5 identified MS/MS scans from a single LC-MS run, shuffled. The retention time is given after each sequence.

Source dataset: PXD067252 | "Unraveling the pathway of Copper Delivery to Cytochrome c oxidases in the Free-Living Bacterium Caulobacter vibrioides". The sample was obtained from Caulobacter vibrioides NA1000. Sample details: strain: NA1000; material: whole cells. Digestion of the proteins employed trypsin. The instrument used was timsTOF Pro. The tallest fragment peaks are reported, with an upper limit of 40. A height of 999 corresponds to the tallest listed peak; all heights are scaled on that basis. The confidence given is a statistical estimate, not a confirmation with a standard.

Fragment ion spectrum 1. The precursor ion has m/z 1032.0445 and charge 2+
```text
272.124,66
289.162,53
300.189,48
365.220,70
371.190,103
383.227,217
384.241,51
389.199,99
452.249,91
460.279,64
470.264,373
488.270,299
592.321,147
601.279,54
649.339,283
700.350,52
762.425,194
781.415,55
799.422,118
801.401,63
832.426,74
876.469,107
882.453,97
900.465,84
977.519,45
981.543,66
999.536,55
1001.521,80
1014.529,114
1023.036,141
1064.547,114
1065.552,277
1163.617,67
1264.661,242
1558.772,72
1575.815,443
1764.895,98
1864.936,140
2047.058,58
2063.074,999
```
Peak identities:
2063.074,p
1575.815,y15
470.264,b5-H2O
488.270,b5
649.339,y6
1264.661,y12
383.227,b4-H2O
762.425,y7
592.321,y5
1023.036,p-H2O 2+
1864.936,y18
799.422,b8
1064.547,y10
876.469,y8
882.453,y17 2+
900.465,b9
1558.772,y15-NH3
1163.617,y11
460.279,a5
781.415,b8-H2O
999.536,b10
289.162,y2
700.350,b7
300.189,b3
977.519,y9
Peptide call: VVTTSPDVTVSTNLGGFVNR (firm, 99%)
RT: 38.4 min

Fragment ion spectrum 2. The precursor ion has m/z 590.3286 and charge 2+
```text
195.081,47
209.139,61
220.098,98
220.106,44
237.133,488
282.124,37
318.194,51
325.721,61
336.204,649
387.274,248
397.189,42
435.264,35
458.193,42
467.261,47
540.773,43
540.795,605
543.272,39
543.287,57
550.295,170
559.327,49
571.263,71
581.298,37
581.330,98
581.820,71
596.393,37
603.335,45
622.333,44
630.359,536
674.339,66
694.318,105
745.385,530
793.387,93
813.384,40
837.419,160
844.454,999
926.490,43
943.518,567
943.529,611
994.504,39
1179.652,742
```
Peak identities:
844.454,y8
1179.652,p
336.204,b3
540.795,y10 2+
943.518,y9
630.359,y6
745.385,y7
237.133,b2
387.274,y3
550.295,b5
581.330,p-H2O 2+
793.387,b8
581.820,p-NH3 2+
209.139,a2
318.194,b3-H2O
559.327,y5
603.335,b6-H2O
926.490,y9-NH3
397.189,b8 2+
435.264,b4
Peptide call: VHVVDAGDIVR (firm, 99%)
RT: 27.5 min

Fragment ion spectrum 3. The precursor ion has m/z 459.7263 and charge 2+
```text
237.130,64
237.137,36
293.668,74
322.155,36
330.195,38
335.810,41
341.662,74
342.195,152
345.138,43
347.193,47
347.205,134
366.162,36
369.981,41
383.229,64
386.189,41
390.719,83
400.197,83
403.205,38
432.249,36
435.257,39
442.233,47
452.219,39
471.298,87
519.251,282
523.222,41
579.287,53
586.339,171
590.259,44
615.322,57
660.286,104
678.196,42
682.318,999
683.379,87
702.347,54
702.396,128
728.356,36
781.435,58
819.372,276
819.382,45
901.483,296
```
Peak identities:
682.318,y6
519.251,y5
819.372,y7
347.205,y3
400.197,b3
341.662,y6 2+
237.137,b2
Peptide call: VHYGDATR (firm, 99%)
RT: 11.9 min

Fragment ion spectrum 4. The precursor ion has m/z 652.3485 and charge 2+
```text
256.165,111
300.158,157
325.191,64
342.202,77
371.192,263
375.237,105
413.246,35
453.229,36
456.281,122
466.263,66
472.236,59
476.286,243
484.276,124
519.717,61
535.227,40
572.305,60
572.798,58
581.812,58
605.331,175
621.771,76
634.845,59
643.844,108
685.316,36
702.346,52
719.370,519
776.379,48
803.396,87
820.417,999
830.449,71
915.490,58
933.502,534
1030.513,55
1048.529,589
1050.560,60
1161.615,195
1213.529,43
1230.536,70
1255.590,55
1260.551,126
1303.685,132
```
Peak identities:
820.417,y7
1048.529,y9
933.502,y8
719.370,y6
371.192,b4
476.286,y4
1161.615,y10
605.331,y5
300.158,ALD internal
1303.685,p
484.276,b5
456.281,a5
256.165,b3
643.844,p-NH3 2+
375.237,y3
803.396,y7-NH3
342.202,LDL internal
466.263,b5-H2O
572.305,y10-H2O 2+
915.490,y8-H2O
572.798,y10-NH3 2+
1030.513,y9-H2O
702.346,y6-NH3
Peptide call: AALDLTNETSIR (firm, 99%)
RT: 32.9 min

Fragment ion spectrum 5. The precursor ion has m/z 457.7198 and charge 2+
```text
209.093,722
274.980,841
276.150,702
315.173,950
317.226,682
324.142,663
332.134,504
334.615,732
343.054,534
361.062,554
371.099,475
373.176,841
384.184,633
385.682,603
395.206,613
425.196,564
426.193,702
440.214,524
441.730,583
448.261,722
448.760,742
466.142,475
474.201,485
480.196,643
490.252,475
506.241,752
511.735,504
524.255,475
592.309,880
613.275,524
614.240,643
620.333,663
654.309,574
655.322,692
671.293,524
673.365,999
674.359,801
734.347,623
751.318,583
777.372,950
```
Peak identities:
777.372,y6
373.176,y3-H2O
506.241,b4-H2O
324.142,b2
425.196,b3
490.252,y4
524.255,b4
Peptide call: HWTVEDK (good, 90%)
RT: 16.8 min